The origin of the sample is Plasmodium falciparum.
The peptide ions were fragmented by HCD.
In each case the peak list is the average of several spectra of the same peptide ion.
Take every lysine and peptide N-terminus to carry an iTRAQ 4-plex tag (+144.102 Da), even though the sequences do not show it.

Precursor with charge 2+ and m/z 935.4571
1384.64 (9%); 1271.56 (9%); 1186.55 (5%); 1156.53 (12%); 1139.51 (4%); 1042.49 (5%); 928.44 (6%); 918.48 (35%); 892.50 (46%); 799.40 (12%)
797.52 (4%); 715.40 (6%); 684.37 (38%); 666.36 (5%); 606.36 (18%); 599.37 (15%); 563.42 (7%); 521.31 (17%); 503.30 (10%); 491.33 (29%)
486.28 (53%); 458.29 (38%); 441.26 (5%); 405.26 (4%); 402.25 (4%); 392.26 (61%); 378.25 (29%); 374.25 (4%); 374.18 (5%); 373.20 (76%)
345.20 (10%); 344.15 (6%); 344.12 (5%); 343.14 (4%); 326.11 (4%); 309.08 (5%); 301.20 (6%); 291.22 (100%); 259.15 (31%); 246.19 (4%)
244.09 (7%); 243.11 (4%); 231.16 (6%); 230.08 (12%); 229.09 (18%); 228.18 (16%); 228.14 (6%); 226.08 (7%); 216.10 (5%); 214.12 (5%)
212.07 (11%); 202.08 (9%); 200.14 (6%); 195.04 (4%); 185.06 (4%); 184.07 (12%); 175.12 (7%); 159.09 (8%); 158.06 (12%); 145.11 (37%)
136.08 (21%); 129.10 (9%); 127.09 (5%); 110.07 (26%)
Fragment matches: 291.22 -> y1+, 392.26 -> y2+, 521.31 -> y3+, 684.37 -> y4+, 799.40 -> y5+, 928.44 -> y6+, 1042.49 -> y7+, 1156.53 -> y8+, 1271.56 -> y9+, 1384.64 -> y10+, 259.15 -> b1+, 373.20 -> b2+, 486.28 -> b3+, 599.37 -> b4+, 1186.55 -> b9+, 374.25 -> y2-H2O+, 503.30 -> y3-H2O+, 666.36 -> y4-H2O+, 1139.51 -> y8-NH3+, 231.16 -> a1+, 345.20 -> a2+, 458.29 -> a3+, 200.14 -> internal NI-CO, 202.08 -> internal DN-CO, 216.10 -> internal NE-CO, 226.08 -> internal NE-H2O, 228.14 -> internal NI, 229.09 -> internal NN, 230.08 -> internal DN, 244.09 -> internal NE, 344.12 -> internal DNN, 136.08 -> imm Y, 145.11 -> intact tag
Assignment: NNILDNNEDYETK
Certainty: 99%
Other contenders: none found
Formula: C73[13C]6H124N20[15N]2O30; Calculated mass: 1868.8996 Da; Stretches of unproven order: none